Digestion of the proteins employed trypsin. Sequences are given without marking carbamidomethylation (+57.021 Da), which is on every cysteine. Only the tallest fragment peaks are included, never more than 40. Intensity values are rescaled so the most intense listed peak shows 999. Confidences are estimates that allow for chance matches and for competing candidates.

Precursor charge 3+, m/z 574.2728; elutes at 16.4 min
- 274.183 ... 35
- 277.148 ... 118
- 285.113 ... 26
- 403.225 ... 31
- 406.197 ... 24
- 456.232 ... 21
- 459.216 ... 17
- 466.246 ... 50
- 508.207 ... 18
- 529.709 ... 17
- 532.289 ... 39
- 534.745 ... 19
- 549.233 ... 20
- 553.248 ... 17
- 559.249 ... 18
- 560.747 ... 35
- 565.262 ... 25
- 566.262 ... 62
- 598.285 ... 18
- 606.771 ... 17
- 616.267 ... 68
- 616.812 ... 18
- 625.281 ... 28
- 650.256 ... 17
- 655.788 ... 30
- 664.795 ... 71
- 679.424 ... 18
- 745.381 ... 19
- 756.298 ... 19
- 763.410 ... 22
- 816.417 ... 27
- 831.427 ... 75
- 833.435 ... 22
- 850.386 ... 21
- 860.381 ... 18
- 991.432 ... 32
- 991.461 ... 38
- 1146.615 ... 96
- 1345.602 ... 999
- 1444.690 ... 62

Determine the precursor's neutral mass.
1719.797 Da. Working: subtract the proton mass 1.00728 from the m/z, then multiply by 3.

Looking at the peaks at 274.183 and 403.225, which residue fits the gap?
Between the peaks lies a gap of 129.042, matching glutamate (E), for which the residue mass is 129.043.

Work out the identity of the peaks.
- 274.183: y_2 +VR
- 403.225: y_3 +E
- 831.427: y_7
- 991.461: y_8 +C
- 560.747: y_9²⁺ +E
- 1345.602: y_11 +PQ
- 1444.690: y_12 +V
- 277.148: b_2 +YL
- 616.267: y_10-NH3²⁺
- 664.795: y_11-NH3²⁺

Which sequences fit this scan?
YLVPQECGNKEEVR
Certainty: near certain

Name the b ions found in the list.
b2.

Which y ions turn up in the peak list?
y2, y3, y7, y8, y9, y11 and y12.

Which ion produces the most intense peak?
m/z 1345.602 is y_11: the last 11 residues (PQECGNKEEVR), charge 1+.